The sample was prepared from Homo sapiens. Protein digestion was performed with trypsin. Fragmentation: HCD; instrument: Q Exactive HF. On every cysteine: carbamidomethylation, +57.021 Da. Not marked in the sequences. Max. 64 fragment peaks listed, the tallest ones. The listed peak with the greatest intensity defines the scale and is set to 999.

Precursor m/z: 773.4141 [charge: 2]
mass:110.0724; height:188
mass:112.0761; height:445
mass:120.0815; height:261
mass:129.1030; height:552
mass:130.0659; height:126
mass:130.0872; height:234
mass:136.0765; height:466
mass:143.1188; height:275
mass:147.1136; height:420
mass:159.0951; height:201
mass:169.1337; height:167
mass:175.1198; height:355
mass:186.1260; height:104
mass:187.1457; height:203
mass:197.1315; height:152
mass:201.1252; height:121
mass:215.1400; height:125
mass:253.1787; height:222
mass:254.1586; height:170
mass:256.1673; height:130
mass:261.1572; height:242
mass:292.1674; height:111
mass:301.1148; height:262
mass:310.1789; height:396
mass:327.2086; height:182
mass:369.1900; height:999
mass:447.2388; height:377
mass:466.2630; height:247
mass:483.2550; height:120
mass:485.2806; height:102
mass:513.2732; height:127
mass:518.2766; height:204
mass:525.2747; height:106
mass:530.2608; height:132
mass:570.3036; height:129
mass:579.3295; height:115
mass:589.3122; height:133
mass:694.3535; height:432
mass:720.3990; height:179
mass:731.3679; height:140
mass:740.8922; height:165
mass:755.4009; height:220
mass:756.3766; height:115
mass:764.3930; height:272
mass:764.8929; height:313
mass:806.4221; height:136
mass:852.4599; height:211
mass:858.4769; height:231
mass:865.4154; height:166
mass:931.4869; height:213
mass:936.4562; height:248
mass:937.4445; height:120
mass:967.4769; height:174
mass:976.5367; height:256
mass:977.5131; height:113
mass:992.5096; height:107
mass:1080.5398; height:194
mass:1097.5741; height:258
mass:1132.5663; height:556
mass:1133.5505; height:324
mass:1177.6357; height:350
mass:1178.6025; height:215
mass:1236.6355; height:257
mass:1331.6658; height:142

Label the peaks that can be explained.
147.1136 is y1+ +K, 310.1789 is y2+ +Y, 466.2630 is y3+ +K[Formyl], 852.4599 is y6+ +WSL, 1177.6357 is y9+ +PID, 589.3122 is y9++, 254.1586 is b2+ +RP, 369.1900 is b3+ +D, 579.3295 is b5+ +PI, 694.3535 is b6+ +D, 967.4769 is b8+ +WS, 1080.5398 is b9+ +L, 1236.6355 is b10+ +K[Formyl], 129.1030 is y1-H2O+, 130.0872 is y1-NH3+, 292.1674 is y2-H2O+, 764.3930 is p-H2O++, 764.8929 is p-NH3++, 136.0765 is Imm-Y

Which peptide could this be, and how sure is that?
RPDPIDWSLK[Formyl]YK
Confidence: 90%
Competing matches: none